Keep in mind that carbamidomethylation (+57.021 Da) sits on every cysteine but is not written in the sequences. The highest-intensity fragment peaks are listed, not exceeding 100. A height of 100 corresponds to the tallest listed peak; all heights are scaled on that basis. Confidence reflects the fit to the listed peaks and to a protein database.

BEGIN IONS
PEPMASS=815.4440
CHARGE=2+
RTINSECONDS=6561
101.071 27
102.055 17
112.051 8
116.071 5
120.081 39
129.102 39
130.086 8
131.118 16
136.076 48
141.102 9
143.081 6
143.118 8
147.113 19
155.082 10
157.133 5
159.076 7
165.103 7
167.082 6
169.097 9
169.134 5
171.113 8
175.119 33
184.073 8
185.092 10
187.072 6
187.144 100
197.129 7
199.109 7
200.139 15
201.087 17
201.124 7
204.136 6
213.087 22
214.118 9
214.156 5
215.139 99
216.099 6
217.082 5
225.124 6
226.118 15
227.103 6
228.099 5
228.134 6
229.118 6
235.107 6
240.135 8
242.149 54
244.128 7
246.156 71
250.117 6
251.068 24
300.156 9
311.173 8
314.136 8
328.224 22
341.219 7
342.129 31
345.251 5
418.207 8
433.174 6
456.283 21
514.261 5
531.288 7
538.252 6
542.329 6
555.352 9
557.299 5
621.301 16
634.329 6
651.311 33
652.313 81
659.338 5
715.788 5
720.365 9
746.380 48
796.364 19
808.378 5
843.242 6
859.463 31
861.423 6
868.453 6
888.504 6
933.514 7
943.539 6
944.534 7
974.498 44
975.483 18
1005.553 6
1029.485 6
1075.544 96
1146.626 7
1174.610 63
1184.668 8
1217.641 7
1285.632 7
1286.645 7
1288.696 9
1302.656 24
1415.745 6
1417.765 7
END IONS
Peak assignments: {"175.119": "y1 +R", "246.156": "y2 +A", "418.207": "y4 +GD", "531.288": "y5 +L", "659.338": "y6 +Q", "746.380": "y7 +S", "859.463": "y8 +I", "974.498": "y9 +D", "1075.544": "y10 +T", "1174.610": "y11 +V", "1302.656": "y12 +Q", "1415.745": "y13 +L", "215.139": "b2 +TL", "328.224": "b3 +L", "456.283": "b4 +Q", "555.352": "b5 +V", "514.261": "y5-17", "1285.632": "y12-17", "197.129": "b2-18", "187.144": "a2", "143.118": "internal LG-28", "159.076": "internal DA-28", "171.113": "internal LG", "187.072": "internal DA", "200.139": "internal QV-28", "201.124": "internal VT", "214.156": "internal LQ-28", "216.099": "internal SQ", "217.082": "internal TD", "228.134": "internal QV", "229.118": "internal DI", "242.149": "internal LQ", "341.219": "internal LQV", "101.071": "imm(Q)", "1286.645": "y12-17 isotope"}
Likeliest peptide: TLLQVTDISQLGDAR
Reliability: near certain, 99%
Also possible: nothing close
Formula: C69H120N20O25
Calculated monoisotopic mass: 1628.8733 Da
Mass error: +0.1 ppm
Matched intensity: 53%
Bond coverage: 12 of 14
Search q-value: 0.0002
From protein: PsbP C-terminal domain-containing protein (D9Q98_008667, A0A9D4TIF3)
Location: 162-176
Protein's organism: Chlorella vulgaris
Measured neutral mass: 1628.873 Da

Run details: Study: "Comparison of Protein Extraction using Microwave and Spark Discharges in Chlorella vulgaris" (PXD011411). The sample derives from Chlorella vulgaris. Recorded for this sample: material: whole cells; treatment: spark discharge; extract: pellet; time: directly processed. Digested with trypsin. Instrument: Q Exactive (fragmentation by HCD).